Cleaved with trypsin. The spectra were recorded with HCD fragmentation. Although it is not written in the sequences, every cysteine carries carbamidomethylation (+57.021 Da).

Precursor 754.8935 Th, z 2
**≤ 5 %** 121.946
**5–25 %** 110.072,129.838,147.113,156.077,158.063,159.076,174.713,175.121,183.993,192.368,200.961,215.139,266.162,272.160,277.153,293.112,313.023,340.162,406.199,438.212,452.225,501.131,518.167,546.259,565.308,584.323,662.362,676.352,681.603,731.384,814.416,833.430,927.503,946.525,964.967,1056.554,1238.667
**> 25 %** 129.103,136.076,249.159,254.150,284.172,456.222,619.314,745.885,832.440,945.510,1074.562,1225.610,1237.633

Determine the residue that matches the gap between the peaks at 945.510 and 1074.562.
Difference 129.052, in line with glutamate (E) (residue mass 129.043).

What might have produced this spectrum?
- GTLYELTFKGDHK (prob. 99%)

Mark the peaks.
b3-H2O+: 254.150
y2+: 284.172
y9+: 1074.562
y7+: 832.440
y8+: 945.510
y10+: 1237.633
imm. Y: 136.076
b11+: 1225.610
y1-H2O+: 129.103
int(LY-CO): 249.159
precursor-H2O++: 745.885
y10++: 619.314
y4+: 456.222
y1+: 147.113
y6+: 731.384
y9-H2O+: 1056.554
y2-H2O+: 266.162
y8-H2O+: 927.503
b3+: 272.160
int(LYE): 406.199
b5-H2O+: 546.259
b2+: 159.076
y5+: 584.323
int(YE): 293.112
y4-H2O+: 438.212
y7-H2O+: 814.416
int(LY): 277.153
int(TL): 215.139
imm. H: 110.072

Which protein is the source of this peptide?
Chondroitin sulfate N-acetylgalactosaminyltransferase 1 (CSGALNACT1, Q8TDX6), residues 221 to 233.

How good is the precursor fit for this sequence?
That is an error of +3.5 ppm, since the calculated m/z is 754.8908.

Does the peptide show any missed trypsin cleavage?
Count: 1. Location: after K9.

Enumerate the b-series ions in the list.
b2, b3 and b11.